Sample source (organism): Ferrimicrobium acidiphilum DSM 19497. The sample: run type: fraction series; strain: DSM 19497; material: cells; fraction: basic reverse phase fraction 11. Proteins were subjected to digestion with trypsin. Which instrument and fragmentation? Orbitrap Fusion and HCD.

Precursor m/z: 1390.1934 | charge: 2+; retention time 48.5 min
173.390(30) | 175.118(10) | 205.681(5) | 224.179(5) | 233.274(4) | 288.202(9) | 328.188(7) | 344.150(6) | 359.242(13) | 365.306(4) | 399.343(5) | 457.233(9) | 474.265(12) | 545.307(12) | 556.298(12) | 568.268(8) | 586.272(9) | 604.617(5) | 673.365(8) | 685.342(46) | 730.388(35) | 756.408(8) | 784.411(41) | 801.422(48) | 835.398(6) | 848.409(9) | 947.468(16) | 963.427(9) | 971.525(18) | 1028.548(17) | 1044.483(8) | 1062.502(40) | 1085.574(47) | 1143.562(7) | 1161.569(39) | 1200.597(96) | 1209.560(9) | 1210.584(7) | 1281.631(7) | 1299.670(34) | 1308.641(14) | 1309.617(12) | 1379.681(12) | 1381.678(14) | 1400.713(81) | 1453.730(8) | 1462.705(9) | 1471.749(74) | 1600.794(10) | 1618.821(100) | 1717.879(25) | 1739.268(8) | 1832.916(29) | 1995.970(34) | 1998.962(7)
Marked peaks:
175.118	y_1 +R
288.202	y_2 +I
359.242	y_3 +A
474.265	y_4 +D
545.307	y_5 +A
673.365	y_6 +Q
730.388	y_7 +G
801.422	y_8 +A
971.525	y_10 +GI
1028.548	y_11 +G
1085.574	y_12 +G
1200.597	y_13 +D
1299.670	y_14 +V
1400.713	y_15 +T
1471.749	y_16 +A
1618.821	y_17 +F
1717.879	y_18 +V
1832.916	y_19 +D
1995.970	y_20 +Y
328.188	b_3 +VVE
556.298	b_5 +LD
685.342	b_6 +E
784.411	b_7 +V
947.468	b_8 +Y
1062.502	b_9 +D
1161.569	b_10 +V
1308.641	b_11 +F
1379.681	b_12 +A
1453.730	y_16-H2O
1600.794	y_17-H2O
1044.483	b_9-H2O
1143.562	b_10-H2O
1462.705	b_13-H2O
1381.678	p-NH3(2+)
457.233	internal VELD
Rank 1: VVELDEVYDVFATVDGGGIAGQADAIR, confident, 99%
PTMs: none
Elemental formula: C122H191N31O43
Mass error: +0.4 ppm
Bonds covered: 22 of 26
Protein match: Small ribosomal subunit protein uS9 (rpsI, A0A0D8FYR6)
Protein's organism: Ferrimicrobium acidiphilum
Precursor neutral mass: 2778.372 Da